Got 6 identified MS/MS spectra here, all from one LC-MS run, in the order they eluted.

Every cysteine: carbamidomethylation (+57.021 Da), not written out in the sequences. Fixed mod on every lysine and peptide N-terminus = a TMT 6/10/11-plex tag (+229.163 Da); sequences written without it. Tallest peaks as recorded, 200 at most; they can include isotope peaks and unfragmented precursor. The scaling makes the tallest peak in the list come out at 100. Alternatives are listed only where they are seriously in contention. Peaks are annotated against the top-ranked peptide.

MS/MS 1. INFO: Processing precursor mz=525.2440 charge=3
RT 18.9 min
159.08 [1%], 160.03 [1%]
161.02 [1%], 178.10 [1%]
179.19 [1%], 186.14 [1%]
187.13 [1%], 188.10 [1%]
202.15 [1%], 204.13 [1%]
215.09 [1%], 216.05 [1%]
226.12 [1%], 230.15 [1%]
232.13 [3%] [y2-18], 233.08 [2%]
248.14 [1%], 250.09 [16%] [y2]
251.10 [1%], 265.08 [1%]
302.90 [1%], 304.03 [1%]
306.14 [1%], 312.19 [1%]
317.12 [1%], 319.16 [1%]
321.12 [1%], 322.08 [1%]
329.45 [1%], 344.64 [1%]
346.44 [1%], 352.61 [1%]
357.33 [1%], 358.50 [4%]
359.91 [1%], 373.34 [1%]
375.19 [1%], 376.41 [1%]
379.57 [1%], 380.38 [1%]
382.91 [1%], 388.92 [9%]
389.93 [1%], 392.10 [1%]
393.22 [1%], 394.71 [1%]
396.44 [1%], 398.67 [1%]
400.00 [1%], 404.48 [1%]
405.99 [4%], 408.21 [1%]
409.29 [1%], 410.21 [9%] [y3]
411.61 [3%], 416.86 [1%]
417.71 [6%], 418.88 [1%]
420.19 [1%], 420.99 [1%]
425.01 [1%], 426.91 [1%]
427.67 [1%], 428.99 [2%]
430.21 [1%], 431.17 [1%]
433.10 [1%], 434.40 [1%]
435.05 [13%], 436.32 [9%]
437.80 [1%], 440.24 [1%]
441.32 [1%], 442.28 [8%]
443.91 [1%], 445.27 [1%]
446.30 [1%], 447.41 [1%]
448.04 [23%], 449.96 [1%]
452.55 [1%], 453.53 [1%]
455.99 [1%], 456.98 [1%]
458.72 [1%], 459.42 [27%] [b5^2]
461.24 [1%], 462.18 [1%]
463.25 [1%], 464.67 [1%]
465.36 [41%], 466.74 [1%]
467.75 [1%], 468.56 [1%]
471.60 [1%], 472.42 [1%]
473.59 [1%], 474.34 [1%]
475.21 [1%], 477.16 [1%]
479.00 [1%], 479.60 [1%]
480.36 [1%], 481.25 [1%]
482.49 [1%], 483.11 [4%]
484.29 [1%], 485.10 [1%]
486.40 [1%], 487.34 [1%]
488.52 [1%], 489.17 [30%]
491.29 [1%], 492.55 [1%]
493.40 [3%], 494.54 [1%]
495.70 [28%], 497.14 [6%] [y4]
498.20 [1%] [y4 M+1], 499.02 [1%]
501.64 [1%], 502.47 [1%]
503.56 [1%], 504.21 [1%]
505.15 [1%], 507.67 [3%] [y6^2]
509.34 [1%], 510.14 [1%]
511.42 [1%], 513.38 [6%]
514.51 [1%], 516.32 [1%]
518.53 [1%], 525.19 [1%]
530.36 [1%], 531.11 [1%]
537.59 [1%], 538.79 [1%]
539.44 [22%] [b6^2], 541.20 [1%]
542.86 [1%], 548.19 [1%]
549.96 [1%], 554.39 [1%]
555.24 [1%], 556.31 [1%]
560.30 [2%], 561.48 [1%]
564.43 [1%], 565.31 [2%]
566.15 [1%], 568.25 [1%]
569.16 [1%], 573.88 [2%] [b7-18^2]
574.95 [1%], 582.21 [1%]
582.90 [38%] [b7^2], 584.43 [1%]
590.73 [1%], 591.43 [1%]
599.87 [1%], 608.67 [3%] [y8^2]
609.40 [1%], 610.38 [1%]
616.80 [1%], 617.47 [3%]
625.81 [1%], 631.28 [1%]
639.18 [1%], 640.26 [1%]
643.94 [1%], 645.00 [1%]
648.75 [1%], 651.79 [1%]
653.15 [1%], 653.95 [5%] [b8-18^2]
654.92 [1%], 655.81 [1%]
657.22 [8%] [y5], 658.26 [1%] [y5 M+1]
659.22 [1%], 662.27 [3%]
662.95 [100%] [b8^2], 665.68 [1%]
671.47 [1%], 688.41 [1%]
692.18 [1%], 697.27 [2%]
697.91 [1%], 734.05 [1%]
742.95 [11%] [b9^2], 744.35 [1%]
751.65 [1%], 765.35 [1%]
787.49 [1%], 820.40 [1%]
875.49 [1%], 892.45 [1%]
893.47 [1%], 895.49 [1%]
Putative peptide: GASDKCSCCA (very high)
Mods: only the fixed ones
Taxon: Homo sapiens

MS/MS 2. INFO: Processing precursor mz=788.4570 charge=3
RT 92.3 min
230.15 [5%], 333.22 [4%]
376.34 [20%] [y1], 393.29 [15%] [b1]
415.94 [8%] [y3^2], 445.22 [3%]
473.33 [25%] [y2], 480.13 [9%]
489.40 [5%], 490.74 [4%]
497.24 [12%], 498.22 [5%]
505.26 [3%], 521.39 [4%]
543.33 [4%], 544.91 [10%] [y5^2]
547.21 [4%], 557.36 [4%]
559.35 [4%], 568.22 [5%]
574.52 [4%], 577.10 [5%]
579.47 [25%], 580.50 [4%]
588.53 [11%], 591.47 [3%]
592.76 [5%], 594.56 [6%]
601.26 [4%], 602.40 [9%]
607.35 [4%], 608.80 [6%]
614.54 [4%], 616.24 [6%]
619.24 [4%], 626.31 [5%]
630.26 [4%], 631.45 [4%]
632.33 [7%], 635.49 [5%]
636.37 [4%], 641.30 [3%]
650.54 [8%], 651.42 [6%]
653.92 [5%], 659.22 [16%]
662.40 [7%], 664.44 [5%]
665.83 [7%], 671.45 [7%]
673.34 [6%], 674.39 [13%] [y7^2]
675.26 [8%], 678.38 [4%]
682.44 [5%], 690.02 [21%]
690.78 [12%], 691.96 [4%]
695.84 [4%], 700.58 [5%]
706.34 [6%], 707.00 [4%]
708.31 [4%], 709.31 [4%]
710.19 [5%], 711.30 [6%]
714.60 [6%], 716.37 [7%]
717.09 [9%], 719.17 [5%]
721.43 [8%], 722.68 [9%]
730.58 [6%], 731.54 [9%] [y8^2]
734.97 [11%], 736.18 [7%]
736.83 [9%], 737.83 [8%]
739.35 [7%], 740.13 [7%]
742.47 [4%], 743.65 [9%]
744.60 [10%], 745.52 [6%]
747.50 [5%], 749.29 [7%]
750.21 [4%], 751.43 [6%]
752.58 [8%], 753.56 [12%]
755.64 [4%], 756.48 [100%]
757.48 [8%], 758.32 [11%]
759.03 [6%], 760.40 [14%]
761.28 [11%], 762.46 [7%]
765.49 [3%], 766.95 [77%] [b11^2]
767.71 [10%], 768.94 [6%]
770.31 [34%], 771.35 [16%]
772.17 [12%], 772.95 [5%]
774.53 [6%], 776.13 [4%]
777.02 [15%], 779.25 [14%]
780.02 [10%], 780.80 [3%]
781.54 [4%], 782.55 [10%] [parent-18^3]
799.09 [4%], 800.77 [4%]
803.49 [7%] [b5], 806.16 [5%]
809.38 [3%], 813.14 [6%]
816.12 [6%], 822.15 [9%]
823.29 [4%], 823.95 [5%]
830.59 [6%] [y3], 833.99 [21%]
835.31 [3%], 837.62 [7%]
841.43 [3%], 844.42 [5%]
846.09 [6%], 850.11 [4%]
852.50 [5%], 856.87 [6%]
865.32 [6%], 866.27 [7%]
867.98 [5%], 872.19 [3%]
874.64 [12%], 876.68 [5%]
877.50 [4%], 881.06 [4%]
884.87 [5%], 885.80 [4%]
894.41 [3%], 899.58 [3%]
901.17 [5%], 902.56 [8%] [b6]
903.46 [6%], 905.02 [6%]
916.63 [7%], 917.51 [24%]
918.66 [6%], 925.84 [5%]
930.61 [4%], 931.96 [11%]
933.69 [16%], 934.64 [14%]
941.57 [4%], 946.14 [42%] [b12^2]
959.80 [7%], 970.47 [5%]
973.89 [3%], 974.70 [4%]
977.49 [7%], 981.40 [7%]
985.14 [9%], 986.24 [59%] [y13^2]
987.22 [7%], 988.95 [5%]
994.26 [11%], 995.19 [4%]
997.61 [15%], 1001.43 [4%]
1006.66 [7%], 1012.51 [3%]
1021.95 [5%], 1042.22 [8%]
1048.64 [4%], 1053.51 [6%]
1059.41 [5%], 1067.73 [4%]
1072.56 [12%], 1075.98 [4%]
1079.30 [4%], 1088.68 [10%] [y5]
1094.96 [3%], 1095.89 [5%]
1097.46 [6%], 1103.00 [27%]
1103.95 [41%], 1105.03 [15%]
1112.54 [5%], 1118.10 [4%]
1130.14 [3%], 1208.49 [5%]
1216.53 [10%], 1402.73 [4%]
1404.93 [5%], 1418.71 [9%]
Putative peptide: YPSIIVNCVEEKPK (very high)
Mods: only the fixed ones
Taxon: Homo sapiens

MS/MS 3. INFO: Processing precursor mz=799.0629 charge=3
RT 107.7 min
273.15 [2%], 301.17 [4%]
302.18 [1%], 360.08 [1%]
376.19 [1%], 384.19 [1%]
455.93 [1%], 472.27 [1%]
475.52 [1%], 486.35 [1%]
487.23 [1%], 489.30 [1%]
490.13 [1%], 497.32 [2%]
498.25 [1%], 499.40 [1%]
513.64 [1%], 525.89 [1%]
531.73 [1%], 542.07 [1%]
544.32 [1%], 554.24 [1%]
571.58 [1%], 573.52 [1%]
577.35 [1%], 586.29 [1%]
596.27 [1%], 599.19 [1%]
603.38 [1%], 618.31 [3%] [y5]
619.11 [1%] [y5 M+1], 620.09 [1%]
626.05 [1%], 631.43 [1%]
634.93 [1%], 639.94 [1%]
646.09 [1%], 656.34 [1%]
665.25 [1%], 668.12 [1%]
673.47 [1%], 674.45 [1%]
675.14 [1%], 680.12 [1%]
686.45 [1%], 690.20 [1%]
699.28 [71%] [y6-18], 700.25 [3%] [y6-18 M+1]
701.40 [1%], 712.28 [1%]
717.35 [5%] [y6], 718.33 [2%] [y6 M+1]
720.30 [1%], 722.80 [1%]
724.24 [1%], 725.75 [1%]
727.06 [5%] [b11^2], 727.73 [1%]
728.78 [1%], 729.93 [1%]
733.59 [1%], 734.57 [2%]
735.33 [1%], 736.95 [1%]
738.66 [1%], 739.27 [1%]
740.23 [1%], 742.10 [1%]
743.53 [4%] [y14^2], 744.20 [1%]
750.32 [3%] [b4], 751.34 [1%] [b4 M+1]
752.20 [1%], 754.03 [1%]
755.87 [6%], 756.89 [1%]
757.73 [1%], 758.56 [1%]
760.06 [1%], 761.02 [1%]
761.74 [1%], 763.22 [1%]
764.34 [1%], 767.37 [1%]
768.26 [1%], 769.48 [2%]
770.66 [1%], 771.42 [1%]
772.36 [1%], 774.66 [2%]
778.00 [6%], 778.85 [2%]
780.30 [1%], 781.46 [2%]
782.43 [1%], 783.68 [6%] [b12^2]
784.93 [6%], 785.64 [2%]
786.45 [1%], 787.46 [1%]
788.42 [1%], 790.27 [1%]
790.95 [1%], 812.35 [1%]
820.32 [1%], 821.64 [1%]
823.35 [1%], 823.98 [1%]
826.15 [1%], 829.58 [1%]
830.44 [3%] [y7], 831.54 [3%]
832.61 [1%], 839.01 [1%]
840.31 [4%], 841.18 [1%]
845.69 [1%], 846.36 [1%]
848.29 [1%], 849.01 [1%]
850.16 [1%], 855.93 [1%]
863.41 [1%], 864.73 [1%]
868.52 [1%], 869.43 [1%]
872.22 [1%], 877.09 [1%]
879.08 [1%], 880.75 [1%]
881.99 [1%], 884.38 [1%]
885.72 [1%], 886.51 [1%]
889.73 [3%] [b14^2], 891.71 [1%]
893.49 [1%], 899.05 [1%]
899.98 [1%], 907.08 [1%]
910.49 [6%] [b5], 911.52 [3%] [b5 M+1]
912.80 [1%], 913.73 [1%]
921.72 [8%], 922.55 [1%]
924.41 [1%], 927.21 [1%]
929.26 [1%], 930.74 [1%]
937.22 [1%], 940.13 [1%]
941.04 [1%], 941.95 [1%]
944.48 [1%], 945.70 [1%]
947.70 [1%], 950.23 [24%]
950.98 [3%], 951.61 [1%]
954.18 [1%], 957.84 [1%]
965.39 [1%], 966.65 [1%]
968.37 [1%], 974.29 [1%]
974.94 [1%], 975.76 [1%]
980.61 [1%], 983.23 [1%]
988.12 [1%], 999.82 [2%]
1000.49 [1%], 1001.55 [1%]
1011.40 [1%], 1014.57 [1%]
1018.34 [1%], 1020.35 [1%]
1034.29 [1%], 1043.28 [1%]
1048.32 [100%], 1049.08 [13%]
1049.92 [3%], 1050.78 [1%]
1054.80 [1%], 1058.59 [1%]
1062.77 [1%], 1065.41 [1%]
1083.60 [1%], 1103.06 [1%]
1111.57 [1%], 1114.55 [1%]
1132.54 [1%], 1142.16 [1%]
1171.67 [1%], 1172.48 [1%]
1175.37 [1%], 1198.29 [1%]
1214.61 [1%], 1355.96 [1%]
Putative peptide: M[+15.9949]LLFCPGCGNGLIVEEGQR (high)
Mods: oxidation on M1
Taxon: Homo sapiens

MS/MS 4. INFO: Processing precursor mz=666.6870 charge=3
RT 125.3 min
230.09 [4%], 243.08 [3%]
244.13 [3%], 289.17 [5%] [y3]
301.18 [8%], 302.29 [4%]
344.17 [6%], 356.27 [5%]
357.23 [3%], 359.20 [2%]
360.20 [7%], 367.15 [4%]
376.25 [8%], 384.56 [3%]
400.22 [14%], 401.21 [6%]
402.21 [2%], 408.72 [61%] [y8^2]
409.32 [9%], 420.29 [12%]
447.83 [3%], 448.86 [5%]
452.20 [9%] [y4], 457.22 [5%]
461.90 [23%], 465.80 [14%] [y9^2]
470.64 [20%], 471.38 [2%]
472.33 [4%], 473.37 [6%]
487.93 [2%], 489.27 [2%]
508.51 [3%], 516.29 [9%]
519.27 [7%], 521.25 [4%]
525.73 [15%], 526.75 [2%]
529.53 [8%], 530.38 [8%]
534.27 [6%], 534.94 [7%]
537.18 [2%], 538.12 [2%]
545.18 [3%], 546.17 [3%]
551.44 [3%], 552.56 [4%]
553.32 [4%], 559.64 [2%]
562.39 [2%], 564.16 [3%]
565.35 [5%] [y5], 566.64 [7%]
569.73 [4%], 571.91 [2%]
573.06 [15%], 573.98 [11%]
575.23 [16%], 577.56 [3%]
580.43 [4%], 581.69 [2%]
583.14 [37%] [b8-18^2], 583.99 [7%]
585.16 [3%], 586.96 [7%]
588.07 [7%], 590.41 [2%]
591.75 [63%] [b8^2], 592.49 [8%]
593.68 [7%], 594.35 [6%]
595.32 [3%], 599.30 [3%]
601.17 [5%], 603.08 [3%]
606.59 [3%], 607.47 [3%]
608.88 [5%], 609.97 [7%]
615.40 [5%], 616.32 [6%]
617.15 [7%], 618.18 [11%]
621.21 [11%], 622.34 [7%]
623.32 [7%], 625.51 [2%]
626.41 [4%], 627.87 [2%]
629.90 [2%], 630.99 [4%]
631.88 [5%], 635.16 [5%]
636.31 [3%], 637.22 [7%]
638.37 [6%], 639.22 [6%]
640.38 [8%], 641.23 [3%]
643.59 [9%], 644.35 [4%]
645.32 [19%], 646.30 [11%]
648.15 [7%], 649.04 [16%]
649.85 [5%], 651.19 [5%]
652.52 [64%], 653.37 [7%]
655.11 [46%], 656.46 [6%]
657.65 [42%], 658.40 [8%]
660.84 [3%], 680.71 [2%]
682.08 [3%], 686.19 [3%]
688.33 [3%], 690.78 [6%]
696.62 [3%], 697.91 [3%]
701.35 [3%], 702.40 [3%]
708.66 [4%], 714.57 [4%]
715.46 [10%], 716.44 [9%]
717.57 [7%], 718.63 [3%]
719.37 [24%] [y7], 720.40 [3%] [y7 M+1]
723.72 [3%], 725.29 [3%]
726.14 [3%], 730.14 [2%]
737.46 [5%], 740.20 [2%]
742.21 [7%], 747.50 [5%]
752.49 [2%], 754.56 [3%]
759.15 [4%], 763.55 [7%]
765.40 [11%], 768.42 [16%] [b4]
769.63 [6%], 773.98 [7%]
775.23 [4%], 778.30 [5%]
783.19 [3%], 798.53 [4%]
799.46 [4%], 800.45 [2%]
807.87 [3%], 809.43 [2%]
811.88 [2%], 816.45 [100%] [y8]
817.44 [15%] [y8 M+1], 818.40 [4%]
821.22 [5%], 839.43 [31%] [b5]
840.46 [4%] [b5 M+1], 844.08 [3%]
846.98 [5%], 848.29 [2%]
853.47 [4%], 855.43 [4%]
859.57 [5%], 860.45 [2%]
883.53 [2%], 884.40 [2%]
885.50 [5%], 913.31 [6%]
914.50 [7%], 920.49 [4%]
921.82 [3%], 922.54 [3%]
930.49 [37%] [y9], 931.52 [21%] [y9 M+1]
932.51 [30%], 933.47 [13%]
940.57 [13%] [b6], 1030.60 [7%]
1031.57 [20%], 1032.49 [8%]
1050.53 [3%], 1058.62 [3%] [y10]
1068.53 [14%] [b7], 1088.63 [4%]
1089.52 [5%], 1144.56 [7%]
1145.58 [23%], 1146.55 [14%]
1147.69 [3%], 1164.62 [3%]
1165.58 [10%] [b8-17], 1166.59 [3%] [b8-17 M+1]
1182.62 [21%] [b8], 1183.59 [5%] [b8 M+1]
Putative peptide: FMLFATQNPPGLYGGR (very high)
Mods: only the fixed ones
Taxon: Homo sapiens

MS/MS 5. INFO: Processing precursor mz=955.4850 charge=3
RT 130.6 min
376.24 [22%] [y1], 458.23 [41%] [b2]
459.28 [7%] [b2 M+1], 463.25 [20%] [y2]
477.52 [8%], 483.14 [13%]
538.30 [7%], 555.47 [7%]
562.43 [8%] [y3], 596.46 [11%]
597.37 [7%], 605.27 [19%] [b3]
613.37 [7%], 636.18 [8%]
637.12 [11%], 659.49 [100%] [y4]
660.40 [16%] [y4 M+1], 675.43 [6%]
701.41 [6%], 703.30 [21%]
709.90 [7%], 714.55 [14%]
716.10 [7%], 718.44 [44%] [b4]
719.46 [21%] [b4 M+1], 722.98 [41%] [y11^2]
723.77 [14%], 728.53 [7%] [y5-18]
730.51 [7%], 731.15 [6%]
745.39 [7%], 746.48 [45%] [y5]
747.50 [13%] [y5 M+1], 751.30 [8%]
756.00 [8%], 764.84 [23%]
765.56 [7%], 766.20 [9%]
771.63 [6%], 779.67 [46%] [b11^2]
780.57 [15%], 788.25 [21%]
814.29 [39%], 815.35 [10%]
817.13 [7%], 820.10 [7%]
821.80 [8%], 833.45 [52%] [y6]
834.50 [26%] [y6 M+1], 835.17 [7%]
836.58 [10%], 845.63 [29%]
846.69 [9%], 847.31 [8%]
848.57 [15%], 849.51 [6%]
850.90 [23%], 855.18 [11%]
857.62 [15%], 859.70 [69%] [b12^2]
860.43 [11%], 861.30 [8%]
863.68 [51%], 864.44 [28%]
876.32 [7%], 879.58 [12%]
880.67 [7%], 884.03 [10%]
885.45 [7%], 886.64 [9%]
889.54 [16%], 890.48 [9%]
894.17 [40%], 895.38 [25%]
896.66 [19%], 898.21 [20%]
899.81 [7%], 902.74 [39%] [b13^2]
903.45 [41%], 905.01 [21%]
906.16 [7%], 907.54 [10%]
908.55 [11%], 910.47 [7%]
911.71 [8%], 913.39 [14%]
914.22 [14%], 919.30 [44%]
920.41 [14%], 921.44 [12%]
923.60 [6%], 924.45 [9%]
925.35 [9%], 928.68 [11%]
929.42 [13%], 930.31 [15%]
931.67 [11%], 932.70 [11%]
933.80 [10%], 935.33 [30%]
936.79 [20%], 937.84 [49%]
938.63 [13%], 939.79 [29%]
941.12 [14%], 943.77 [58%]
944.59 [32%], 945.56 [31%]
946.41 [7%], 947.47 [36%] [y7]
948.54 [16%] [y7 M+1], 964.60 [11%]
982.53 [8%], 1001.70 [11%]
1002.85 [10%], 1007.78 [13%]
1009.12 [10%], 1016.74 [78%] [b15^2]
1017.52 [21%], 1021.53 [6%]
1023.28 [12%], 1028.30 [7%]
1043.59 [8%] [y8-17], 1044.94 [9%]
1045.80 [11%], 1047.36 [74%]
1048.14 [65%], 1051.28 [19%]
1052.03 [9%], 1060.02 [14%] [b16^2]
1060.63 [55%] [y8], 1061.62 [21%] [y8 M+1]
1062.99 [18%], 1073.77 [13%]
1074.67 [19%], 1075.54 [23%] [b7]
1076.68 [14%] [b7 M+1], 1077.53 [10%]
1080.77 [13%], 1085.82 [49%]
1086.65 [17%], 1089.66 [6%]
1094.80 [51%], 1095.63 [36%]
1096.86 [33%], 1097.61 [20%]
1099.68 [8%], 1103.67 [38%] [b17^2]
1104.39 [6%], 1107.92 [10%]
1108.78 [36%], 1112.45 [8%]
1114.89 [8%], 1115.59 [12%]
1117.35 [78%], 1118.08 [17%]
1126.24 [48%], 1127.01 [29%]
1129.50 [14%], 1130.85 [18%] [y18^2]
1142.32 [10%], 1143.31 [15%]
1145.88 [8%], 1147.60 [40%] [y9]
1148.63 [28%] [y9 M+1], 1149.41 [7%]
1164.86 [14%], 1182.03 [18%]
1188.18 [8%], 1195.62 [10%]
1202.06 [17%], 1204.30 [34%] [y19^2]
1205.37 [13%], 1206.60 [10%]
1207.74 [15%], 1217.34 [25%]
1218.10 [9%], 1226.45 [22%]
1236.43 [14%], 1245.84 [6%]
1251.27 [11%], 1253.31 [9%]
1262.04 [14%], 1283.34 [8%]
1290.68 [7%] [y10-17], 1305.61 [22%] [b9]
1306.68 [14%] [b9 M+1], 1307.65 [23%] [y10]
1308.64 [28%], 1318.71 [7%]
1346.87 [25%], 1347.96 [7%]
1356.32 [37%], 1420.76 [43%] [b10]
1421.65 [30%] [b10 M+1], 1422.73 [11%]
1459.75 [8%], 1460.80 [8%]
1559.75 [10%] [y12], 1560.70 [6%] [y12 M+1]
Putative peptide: LDFLPEMMVDHCSLNSSPVSK (very high)
Mods: only the fixed ones
Taxon: Homo sapiens

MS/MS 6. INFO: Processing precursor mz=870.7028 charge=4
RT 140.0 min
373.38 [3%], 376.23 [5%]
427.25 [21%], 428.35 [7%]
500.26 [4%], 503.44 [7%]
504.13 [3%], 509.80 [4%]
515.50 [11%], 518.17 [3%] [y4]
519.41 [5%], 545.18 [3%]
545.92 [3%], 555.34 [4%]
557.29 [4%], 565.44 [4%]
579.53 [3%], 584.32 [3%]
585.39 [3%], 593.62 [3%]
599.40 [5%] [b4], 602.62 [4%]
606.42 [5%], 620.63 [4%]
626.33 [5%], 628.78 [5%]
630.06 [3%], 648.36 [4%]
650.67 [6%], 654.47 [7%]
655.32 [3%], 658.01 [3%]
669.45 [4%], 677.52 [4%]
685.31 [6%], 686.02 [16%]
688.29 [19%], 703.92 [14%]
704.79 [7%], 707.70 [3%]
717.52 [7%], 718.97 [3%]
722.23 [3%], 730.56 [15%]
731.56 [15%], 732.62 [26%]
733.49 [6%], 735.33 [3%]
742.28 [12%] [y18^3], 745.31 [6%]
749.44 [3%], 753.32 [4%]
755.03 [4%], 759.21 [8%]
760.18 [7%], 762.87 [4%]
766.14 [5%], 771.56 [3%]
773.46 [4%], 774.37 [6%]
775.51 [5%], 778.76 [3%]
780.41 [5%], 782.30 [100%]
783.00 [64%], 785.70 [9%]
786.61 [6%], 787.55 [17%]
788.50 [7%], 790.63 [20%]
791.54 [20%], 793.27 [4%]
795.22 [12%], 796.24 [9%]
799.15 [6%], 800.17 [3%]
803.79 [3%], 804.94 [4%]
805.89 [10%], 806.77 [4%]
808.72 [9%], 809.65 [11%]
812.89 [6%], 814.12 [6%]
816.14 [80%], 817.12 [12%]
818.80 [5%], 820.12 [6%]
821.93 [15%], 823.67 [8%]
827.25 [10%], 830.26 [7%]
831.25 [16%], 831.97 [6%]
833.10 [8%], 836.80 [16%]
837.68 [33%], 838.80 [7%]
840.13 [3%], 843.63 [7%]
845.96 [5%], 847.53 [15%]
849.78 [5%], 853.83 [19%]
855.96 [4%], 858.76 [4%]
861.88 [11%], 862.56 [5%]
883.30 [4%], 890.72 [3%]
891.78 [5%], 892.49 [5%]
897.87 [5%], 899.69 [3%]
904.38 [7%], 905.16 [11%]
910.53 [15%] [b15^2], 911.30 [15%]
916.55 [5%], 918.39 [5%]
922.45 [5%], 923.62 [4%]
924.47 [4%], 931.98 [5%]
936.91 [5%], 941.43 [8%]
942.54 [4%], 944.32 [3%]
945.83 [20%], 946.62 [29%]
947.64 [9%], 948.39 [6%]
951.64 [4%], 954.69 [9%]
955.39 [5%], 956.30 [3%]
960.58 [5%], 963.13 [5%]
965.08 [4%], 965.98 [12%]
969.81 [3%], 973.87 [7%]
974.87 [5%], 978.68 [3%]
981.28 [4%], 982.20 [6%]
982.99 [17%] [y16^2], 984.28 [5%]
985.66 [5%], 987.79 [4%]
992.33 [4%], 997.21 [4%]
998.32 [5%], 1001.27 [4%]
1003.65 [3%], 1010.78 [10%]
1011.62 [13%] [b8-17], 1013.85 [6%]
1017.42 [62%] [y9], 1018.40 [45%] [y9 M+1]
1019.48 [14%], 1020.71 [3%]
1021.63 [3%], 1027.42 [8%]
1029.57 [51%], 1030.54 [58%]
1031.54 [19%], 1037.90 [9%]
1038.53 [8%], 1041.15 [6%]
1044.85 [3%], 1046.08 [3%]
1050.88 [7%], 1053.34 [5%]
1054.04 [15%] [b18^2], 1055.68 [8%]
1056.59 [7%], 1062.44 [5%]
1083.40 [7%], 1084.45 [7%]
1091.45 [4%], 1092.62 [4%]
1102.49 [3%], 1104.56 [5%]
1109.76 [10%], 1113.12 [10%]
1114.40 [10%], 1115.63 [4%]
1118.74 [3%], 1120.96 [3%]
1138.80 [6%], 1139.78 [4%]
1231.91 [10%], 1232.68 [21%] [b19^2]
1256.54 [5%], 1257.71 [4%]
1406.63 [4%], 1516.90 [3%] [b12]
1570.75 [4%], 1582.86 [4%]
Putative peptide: QIGASLNDDILFGVFAQSKPDSAEPMDR (high)
Mods: only the fixed ones
Taxon: Homo sapiens

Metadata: The specimen is from Homo sapiens. Sample conditions: fraction: 17. Proteolytic enzyme: trypsin. The fragmentation method was CID, and the measurements were made on Orbitrap Fusion Lumos. MS2 resolution: low (0.5 m/z tolerance).